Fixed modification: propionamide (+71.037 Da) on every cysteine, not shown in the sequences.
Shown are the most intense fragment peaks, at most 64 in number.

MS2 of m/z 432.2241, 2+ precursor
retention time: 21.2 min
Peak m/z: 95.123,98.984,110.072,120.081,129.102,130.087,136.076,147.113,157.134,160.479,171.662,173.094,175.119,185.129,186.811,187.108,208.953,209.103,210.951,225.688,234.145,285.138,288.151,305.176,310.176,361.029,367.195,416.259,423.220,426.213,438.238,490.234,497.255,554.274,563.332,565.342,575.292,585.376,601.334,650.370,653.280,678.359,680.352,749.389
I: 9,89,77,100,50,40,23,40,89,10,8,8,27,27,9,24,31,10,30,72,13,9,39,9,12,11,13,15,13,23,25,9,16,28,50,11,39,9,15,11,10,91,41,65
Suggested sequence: [Formyl]-LFHAGYK [very likely, 85%]; or another sequence or form [long shot, 15%]
Modified residues: formylation on the N-terminus
Formula: C42H58N10O10
Theoretical neutral mass: 862.4337 Da
Precursor error: -0.1 ppm
Cleavages seen: 5 of 6
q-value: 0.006
Residues whose order the peaks leave open: L1-F2
Fragment assignments:
ion	m/z
imm(F)	120.081
imm(H)	110.072
y1-H2O	129.102
y1	147.113
y1-NH3	130.087
y5	575.292
y5^2+	288.151
b5	554.274
y4	438.238
b3	426.213
imm(Y)	136.076
b4	497.255
y3	367.195
precursor-H2O^2+	423.220
y2	310.176

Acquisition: Digestion protease: trypsin. The mass spectrometer used was Orbitrap Exploris 240, with HCD as the fragmentation method.